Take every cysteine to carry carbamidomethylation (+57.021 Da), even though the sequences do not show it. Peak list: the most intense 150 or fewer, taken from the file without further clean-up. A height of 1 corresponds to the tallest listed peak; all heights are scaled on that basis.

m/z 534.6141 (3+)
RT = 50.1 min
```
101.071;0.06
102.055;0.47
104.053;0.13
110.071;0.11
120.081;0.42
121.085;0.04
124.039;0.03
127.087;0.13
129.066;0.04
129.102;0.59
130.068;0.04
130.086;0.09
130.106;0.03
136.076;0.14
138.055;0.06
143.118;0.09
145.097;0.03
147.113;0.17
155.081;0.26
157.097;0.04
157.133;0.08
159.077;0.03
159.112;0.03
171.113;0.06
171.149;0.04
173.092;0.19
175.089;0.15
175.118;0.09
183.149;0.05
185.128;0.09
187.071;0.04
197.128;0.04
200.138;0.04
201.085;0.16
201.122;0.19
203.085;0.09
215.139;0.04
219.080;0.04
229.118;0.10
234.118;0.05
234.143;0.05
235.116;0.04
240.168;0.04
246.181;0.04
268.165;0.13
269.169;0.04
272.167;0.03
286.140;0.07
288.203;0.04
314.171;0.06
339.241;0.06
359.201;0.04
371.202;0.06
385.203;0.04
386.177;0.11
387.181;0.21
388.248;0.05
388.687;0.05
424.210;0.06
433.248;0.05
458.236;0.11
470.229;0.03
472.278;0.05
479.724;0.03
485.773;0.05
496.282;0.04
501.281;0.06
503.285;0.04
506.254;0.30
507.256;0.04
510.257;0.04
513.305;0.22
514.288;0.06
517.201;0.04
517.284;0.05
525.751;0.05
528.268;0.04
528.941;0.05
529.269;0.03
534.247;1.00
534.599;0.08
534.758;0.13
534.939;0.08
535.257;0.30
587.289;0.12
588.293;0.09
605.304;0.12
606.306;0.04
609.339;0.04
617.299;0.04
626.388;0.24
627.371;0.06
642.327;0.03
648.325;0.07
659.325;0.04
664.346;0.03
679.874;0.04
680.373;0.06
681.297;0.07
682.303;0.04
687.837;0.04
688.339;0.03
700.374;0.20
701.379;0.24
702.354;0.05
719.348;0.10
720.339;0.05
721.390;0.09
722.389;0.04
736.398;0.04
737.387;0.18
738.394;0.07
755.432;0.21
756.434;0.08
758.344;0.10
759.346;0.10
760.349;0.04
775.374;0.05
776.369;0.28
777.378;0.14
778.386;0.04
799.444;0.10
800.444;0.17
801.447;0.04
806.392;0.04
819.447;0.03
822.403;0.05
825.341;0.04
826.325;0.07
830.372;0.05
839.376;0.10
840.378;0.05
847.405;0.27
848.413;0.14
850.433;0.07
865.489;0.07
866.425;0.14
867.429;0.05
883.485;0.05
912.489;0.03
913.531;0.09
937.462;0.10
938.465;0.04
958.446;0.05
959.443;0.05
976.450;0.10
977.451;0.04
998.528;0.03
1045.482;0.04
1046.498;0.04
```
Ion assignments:
| m/z | ion |
|---|---|
| 147.113 | y1 |
| 234.143 | y2 |
| 371.202 | y3 |
| 458.236 | y4 |
| 605.304 | y5 |
| 719.348 | y6 |
| 776.369 | y7 |
| 388.687 | y7^2+ |
| 847.405 | y8 |
| 424.210 | y8^2+ |
| 976.450 | y9 |
| 659.325 | y12^2+ |
| 687.837 | y13^2+ |
| 513.305 | b5 |
| 626.388 | b6 |
| 755.432 | b7 |
| 883.485 | b9 |
| 129.102 | y1-H2O |
| 130.086 | y1-NH3 |
| 587.289 | y5-H2O |
| 830.372 | y8-NH3 |
| 958.446 | y9-H2O |
| 479.724 | y9-H2O^2+ |
| 268.165 | b3-NH3 |
| 496.282 | b5-NH3 |
| 433.248 | b9-H2O^2+ |
| 528.941 | prec-NH3^3+ |
| 286.140 | internal GLD |
| 314.171 | internal IEA |
| 102.055 | immonium E |
| 110.071 | immonium H |
| 120.081 | immonium F |
| 121.085 | immonium F isotope |
| 130.106 | y1-H2O isotope |
| 269.169 | b3-NH3 isotope |
| 588.293 | y5-H2O isotope |
| 606.306 | y5 isotope |
| 688.339 | y13^2+ isotope |
| 756.434 | b7 isotope |
| 777.378 | y7 isotope |
| 778.386 | y7 2nd isotope |
| 848.413 | y8 isotope |
| 959.443 | y9-H2O isotope |
| 977.451 | y9 isotope |
Top hit: KVGLDIEAGNFSHSK (prob. 99%)
Modifications: none; Monoisotopic mass: 1600.8209 Da; Precursor mass error: -0.3 ppm; Backbone bonds with an ion: 12 of 14; Observed mass: 1600.820 Da

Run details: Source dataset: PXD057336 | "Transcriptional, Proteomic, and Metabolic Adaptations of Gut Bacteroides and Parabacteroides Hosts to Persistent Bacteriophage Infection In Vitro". Proteins were cut into peptides with trypsin. Spectra were acquired by HCD fragmentation; the instrument was Orbitrap Exploris 480.